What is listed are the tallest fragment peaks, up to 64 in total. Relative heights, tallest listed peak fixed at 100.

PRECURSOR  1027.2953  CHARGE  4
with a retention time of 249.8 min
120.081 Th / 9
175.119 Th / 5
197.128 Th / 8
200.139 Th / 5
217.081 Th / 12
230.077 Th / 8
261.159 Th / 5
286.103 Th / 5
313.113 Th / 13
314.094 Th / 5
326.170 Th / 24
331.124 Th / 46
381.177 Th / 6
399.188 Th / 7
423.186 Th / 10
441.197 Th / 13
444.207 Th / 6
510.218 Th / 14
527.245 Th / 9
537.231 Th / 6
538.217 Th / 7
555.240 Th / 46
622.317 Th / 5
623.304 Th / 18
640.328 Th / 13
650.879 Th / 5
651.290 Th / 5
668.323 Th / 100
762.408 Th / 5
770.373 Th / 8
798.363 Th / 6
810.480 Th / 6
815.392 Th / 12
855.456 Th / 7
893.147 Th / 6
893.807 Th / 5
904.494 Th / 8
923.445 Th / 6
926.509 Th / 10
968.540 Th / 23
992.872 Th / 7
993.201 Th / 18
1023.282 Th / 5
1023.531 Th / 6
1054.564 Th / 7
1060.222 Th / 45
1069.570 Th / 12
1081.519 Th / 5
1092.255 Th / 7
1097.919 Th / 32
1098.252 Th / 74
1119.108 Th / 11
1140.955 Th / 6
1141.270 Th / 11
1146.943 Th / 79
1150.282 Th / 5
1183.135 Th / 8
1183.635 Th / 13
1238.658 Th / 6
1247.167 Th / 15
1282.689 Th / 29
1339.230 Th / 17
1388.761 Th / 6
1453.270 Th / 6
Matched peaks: 120.08 (imm(F)), 175.12 (y1+), 197.13 (a2+), 217.08 (internal TD), 230.08 (internal DN), 261.16 (internal IF), 313.11 (internal TDN-H2O), 326.17 (b3+), 331.12 (internal TDN), 423.19 (b4-H2O+), 441.20 (b4+), 444.21 (internal ITDN), 527.25 (a5+), 537.23 (b5-H2O+), 538.22 (b5-NH3+), 555.24 (b5+), 640.33 (a6+), 651.29 (b6-NH3+), 668.32 (b6+), 798.36 (b7-NH3+), 810.48 (y7+), 815.39 (b7+), 855.46 (y22+++), 893.15 (y23+++), 904.49 (y15++), 968.54 (y16++), 992.87 (y26+++), 993.20 (y26+++ isotope), 1060.22 (y28+++), 1069.57 (y18++), 1097.92 (y29+++), 1098.25 (y29+++ isotope), 1119.11 (y19++), 1146.94 (y30+++), 1183.14 (y20++), 1183.64 (y20++ isotope), 1238.66 (y21-NH3++), 1247.17 (y21++), 1282.69 (y22++), 1339.23 (y23++), 1388.76 (y24++), 1453.27 (y25++)
Candidate sequences: {"[Gln->pyro-Glu]-QITDNIFLTTAEVIAQQVSDKHLEEGRLYPPLNTIR": "99%"}
Modifications: cyclisation to pyroglutamate on the N-terminus
Formula: C183H293N49O58
Calculated mass: 4105.1484 Da
Explained intensity: 83%
Cleavages seen: 19 of 35
Neutral mass: 4105.152 Da

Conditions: The material is from Homo sapiens. Experimental condition: material: cell line; strain: OVCA433. Protease for the digest: trypsin. MS2 fragmentation method: HCD.